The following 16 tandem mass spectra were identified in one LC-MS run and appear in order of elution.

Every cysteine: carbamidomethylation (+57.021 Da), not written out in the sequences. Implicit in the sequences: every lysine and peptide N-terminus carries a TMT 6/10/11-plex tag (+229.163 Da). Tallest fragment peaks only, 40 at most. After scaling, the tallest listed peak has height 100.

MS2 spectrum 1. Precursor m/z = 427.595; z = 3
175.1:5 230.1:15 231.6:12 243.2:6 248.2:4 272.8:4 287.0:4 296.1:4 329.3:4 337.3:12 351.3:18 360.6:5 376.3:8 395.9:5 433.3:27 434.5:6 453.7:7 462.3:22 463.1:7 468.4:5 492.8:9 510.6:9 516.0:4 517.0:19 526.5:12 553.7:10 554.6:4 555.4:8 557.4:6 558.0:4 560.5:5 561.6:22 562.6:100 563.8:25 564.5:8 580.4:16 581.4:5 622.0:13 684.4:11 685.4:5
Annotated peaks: 376.3 y(1), 433.3 y(2), 580.4 y(3), 329.3 b(1), 351.3 b(4)++, 562.6 y(3)-H2O, 555.4 b(3)-NH3, 434.5 y(2) M+1, 563.8 y(3)-H2O M+1, 581.4 y(3) M+1
Plausible peptides:
  VRSEFGK (prob. 99%)

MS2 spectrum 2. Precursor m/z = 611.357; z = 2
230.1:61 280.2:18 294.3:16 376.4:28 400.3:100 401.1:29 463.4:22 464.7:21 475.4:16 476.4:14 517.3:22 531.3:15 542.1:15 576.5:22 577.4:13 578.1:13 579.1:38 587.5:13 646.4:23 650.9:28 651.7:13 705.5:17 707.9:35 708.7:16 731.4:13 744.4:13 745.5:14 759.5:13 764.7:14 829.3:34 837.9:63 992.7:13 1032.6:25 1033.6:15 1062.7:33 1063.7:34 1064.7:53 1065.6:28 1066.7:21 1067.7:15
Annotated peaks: 376.4 y(1), 463.4 y(2), 576.5 y(3), 705.5 y(4), 517.3 b(3), 646.4 b(4), 759.5 b(5)
Plausible peptides:
  SAEEISK (prob. 85%)
  SAEELSK (prob. 5%)
These differ only by I and L, which have the same mass.

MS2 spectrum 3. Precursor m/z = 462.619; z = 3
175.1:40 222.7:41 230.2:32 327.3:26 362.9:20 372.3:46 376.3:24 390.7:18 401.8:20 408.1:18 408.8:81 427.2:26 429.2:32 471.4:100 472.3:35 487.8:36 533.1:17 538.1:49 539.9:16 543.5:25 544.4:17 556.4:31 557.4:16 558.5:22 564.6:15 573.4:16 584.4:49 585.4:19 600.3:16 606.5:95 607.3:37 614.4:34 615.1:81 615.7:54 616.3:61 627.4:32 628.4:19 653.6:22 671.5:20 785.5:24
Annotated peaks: 175.1 y(1), 222.7 y(3)++, 573.4 y(4), 401.8 y(7)++, 543.5 y(10)++, 372.3 b(2), 471.4 b(3), 584.4 b(4), 671.5 b(5), 606.5 b(10)++, 427.2 y(3)-NH3, 327.3 b(5)-H2O++, 362.9 b(6)-H2O++ or y(10)+++, 472.3 b(3) M+1, 585.4 b(4) M+1
Plausible peptides:
  AAVISAAELRR (prob. 99%)

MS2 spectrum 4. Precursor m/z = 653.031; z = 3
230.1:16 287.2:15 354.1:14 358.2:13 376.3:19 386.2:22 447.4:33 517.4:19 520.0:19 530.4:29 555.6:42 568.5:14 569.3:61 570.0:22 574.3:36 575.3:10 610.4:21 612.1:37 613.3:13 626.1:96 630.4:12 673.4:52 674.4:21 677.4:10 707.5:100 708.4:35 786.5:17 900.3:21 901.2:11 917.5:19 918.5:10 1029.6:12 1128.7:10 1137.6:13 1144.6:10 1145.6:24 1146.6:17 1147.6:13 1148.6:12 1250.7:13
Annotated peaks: 376.3 y(1), 447.4 y(2), 610.4 y(3), 707.5 y(4), 520.0 b(7)++, 1137.6 b(8), 569.3 b(8)++, 1250.7 b(9), 626.1 b(9)++, 358.2 y(1)-H2O, 574.3 a(3), 708.4 y(4) M+1
Plausible peptides:
  SERYESGVIPYAK (prob. 99%)

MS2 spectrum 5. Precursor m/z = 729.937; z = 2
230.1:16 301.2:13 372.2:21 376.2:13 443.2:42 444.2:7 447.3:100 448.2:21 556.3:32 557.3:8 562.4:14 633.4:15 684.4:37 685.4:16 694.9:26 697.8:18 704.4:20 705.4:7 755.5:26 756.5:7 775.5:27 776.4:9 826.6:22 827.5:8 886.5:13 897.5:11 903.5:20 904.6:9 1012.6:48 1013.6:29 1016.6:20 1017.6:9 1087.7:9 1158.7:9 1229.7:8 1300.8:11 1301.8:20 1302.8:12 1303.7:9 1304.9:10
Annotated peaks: 376.2 y(1), 447.3 y(2), 562.4 y(3), 633.4 y(4), 704.4 y(5), 775.5 y(6), 903.5 y(7), 1016.6 y(8), 1087.7 y(9), 1158.7 y(10), 301.2 b(1), 372.2 b(2), 443.2 b(3), 556.3 b(4), 684.4 b(5), 755.5 b(6), 826.6 b(7), 897.5 b(8), 1012.6 b(9), 886.5 y(7)-NH3, 444.2 b(3) M+1, 448.2 y(2) M+1, 557.3 b(4) M+1, 685.4 b(5) M+1, 705.4 y(5) M+1, 756.5 b(6) M+1, 776.4 y(6) M+1, 827.5 b(7) M+1, 904.6 y(7) M+1, 1013.6 b(9) M+1, 1017.6 y(8) M+1
Plausible peptides:
  AAALQAAADAK (prob. 99%)

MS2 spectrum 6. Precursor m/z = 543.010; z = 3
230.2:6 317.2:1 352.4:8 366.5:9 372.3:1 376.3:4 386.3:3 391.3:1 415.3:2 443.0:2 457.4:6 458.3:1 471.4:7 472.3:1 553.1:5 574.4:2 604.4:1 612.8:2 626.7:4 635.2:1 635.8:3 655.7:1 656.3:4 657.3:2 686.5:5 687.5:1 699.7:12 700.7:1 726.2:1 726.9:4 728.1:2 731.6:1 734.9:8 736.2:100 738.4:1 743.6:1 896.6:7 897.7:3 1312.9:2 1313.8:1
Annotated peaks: 376.3 y(1), 686.5 y(3), 896.6 y(5), 656.3 y(7)++, 366.5 b(3)++, 471.4 b(5)++, 553.1 b(6)++, 626.7 b(7)++, 687.5 y(3) M+1, 897.7 y(5) M+1
Plausible peptides:
  SGKPLYFK (prob. 90%)

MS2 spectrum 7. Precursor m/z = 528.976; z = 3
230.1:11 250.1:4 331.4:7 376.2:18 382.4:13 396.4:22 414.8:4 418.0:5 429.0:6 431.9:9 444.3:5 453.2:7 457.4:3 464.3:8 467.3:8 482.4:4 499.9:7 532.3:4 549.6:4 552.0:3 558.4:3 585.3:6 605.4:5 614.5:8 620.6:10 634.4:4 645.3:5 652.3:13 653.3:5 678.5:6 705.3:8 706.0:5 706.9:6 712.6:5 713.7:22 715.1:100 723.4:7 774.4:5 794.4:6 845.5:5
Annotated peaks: 376.2 y(1), 652.3 y(3), 723.4 y(4), 794.4 y(5), 396.4 b(4)++, 431.9 b(5)++, 467.3 b(6)++, 605.4 b(8)++, 482.4 b(2)-NH3, 653.3 y(3) M+1
Plausible peptides:
  LRYEAAEFK (prob. 99%)

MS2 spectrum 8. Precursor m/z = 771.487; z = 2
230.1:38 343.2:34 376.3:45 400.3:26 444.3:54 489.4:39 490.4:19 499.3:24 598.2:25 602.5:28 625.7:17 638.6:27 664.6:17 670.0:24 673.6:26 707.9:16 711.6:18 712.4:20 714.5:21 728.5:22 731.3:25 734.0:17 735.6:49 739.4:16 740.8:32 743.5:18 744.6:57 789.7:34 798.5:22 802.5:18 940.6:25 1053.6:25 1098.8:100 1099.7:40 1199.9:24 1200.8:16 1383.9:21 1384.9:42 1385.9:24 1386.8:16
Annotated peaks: 376.3 y(1), 489.4 y(2), 602.5 y(3), 673.6 y(4), 744.6 y(5), 1098.8 y(8), 1199.9 y(9), 343.2 b(1), 444.3 b(2), 798.5 b(5), 940.6 b(7), 1053.6 b(8), 1099.7 y(8) M+1, 1200.8 y(9) M+1
Plausible peptides:
  LTPQEAAIIK (prob. 99%)

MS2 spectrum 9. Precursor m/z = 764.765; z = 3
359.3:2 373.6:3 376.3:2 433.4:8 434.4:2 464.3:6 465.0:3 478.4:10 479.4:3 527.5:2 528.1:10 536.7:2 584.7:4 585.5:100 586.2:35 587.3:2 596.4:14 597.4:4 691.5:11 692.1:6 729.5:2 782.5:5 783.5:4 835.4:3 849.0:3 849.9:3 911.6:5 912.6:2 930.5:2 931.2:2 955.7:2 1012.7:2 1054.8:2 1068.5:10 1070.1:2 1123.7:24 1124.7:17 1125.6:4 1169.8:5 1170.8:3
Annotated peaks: 376.3 y(1), 433.4 y(2), 596.4 y(3), 782.5 y(4), 911.6 y(5), 1123.7 y(7), 373.6 b(3)++, 955.7 b(5), 478.4 b(5)++, 1054.8 b(6), 528.1 b(6)++, 1169.8 b(7), 585.5 b(7)++, 691.5 b(9)++, 849.0 b(11)++, 930.5 b(12)++, 359.3 y(1)-NH3, 434.4 y(2) M+1, 597.4 y(3) M+1, 912.6 y(5) M+1, 1124.7 y(7) M+1, 1170.8 b(7) M+1
Plausible peptides:
  SKAPIVDPDEWYGK (prob. 99%)

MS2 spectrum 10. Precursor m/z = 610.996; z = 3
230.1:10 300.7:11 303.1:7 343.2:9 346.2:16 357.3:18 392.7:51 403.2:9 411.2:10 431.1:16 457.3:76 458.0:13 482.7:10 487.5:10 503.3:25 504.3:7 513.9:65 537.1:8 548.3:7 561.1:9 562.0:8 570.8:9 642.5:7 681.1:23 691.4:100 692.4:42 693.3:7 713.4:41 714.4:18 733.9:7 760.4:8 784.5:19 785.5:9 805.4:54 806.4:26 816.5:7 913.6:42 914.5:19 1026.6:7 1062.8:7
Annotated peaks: 303.1 y(2), 691.4 y(5), 346.2 y(5)++, 805.4 y(6), 403.2 y(6)++, 503.3 b(3), 300.7 b(4)++, 713.4 b(5), 357.3 b(5)++, 784.5 b(6), 392.7 b(6)++, 913.6 b(7), 457.3 b(7)++, 1026.6 b(8), 513.9 b(8)++, 570.8 b(9)++, 504.3 b(3) M+1, 692.4 y(5) M+1, 714.4 b(5) M+1, 785.5 b(6) M+1, 806.4 y(6) M+1, 914.5 b(7) M+1
Plausible peptides:
  AAMPIAELNPYQQR (prob. 99%)

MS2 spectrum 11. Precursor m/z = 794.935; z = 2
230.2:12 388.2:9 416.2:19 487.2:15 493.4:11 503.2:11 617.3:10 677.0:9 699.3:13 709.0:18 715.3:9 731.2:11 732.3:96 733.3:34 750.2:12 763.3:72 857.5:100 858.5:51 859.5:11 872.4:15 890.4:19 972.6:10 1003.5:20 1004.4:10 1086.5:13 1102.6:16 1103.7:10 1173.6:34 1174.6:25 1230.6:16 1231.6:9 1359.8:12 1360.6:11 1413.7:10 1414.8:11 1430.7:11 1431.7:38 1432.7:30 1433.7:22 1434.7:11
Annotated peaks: 487.2 y(5), 699.3 y(7), 857.5 y(9), 972.6 y(10), 1086.5 y(11), 1173.6 y(12), 416.2 b(1), 503.2 b(2), 617.3 b(3), 732.3 b(4), 890.4 b(6), 1003.5 b(7), 1102.6 b(8), 1230.6 b(10), 1414.8 b(12), 715.3 b(4)-NH3, 872.4 b(6)-H2O, 388.2 a(1), 733.3 b(4) M+1, 858.5 y(9) M+1, 1004.4 b(7) M+1, 1103.7 b(8) M+1, 1174.6 y(12) M+1, 1231.6 b(10) M+1
Plausible peptides:
  WSNDASLVGAIAR (prob. 99%)

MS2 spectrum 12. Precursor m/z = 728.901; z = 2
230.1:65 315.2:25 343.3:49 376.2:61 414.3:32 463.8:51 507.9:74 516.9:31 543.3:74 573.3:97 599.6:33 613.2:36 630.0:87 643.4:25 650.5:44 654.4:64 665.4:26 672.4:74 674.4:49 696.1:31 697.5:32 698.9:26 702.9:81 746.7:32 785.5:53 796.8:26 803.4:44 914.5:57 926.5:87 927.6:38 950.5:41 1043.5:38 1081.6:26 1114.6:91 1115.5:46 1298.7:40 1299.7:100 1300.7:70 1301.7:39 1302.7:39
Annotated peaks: 376.2 y(1), 654.4 y(3), 785.5 y(4), 914.5 y(5), 1043.5 y(6), 1114.6 y(7), 343.3 b(1), 414.3 b(2), 543.3 b(3), 672.4 b(4), 803.4 b(5), 950.5 b(6), 1081.6 b(7), 315.2 a(1), 1115.5 y(7) M+1
Plausible peptides:
  IAEEMFMK (prob. 99%)

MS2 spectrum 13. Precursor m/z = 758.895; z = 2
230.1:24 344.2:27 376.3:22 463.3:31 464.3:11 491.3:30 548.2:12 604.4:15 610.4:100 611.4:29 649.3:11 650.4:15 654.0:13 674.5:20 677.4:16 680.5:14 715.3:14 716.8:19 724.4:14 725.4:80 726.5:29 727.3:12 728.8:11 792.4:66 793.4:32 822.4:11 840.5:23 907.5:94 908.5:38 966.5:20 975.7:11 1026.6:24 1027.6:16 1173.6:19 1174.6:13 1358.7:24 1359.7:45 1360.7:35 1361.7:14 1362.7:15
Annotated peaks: 376.3 y(1), 610.4 y(3), 725.4 y(4), 840.5 y(5), 1026.6 y(6), 1173.6 y(7), 344.2 b(1), 491.3 b(2), 677.4 b(3), 792.4 b(4), 907.5 b(5), 822.4 y(5)-H2O, 649.3 a(3), 463.3 a(2) or y(2), 611.4 y(3) M+1, 726.5 y(4) M+1, 793.4 b(4) M+1, 908.5 b(5) M+1, 1027.6 y(6) M+1, 1174.6 y(7) M+1
Plausible peptides:
  NFWDDFSK (prob. 99%)

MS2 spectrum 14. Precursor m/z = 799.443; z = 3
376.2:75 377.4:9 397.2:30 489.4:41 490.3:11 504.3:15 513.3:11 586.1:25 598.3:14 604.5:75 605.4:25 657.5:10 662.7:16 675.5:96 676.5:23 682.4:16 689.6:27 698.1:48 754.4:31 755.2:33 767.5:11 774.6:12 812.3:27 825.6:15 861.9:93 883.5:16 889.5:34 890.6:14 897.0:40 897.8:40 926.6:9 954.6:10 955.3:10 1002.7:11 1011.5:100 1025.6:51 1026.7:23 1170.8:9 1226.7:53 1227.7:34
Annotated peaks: 376.2 y(1), 489.4 y(2), 604.5 y(3), 675.5 y(4), 774.6 y(5), 889.5 y(6), 1002.7 y(7), 1170.8 y(9), 586.1 y(9)++, 825.6 b(5), 926.6 b(6), 1025.6 b(7), 513.3 b(7)++, 1226.7 b(9), 662.7 b(10)++, 698.1 b(11)++, 754.4 b(12)++, 812.3 b(13)++, 861.9 b(14)++, 897.0 b(15)++, 954.6 b(16)++, 1011.5 b(17)++, 657.5 y(4)-H2O, 377.4 y(1) M+1, 490.3 y(2) M+1, 605.4 y(3) M+1, 676.5 y(4) M+1, 890.6 y(6) M+1, 1026.7 b(7) M+1, 1227.7 b(9) M+1
Plausible peptides:
  AFFTETVSNPALDVADIK (prob. 99%)

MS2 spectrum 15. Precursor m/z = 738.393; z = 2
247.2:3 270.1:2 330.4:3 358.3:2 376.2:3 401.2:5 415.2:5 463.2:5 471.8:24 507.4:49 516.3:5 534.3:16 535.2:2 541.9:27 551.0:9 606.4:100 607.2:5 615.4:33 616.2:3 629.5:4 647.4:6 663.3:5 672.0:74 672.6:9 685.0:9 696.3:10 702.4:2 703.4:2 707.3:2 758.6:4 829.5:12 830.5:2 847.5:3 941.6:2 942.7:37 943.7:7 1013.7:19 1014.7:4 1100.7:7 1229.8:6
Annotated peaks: 247.2 y(2), 376.2 y(3), 463.2 y(4), 534.3 y(5), 647.4 y(6), 847.5 y(8), 629.5 b(4), 758.6 b(5), 829.5 b(6), 942.7 b(7), 1013.7 b(8), 1100.7 b(9), 1229.8 b(10), 330.4 a(1), 401.2 a(2), 535.2 y(5) M+1, 830.5 b(6) M+1, 943.7 b(7) M+1, 1014.7 b(8) M+1
Plausible peptides:
  QASLEAIASELD (prob. 99%)

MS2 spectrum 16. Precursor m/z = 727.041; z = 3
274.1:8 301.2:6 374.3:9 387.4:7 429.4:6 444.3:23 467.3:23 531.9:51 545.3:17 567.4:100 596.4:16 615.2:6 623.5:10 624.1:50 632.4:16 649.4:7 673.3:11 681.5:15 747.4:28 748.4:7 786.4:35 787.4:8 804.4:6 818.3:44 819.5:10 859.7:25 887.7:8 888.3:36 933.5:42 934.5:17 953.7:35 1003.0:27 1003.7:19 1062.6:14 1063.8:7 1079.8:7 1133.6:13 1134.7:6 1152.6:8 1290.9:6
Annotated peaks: 274.1 y(2), 387.4 y(3), 444.3 y(4), 632.4 y(6), 747.4 y(7), 374.3 y(7)++, 467.3 y(9)++, 673.3 b(4), 786.4 b(5), 1062.6 b(7), 531.9 b(7)++, 1133.6 b(8), 567.4 b(8)++, 681.5 b(10)++, 953.7 b(16)++, 1003.0 b(17)++, 545.3 y(5) or b(3), 624.1 b(9)++ or y(12)++, 933.5 b(6) or y(9), 748.4 y(7) M+1, 787.4 b(5) M+1, 1063.8 b(7) M+1, 1134.7 b(8) M+1
Plausible peptides:
  EADQLFEALDADSTGLVR (prob. 99%)

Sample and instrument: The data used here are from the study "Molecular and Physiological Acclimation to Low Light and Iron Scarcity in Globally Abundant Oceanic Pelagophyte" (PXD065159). Organism(s): Pelagomonas calceolata. The study examines how the marine pelagophyte Pelagomonas calceolata acclimates to combined iron and light limitation. Cultures grown at high or low light and iron replete, deplete, or iron-resupplied were sampled at day and night for TMT-labelled proteomics, pooled into five TMT 10-plex sets with internal reference channels and fractionated by high-pH chromatography. Sample conditions: strain: CCMP1756; material: cells; medium: Aquil synthetic seawater; mixed conditions: iron replete, deplete and resupply at high and low light, day and night, plus pooled reference; fraction: 3. Digested with trypsin. How were the spectra acquired? On LTQ Orbitrap Velos, using CID. Fragments were measured at unit resolution, so match them within 0.5 m/z.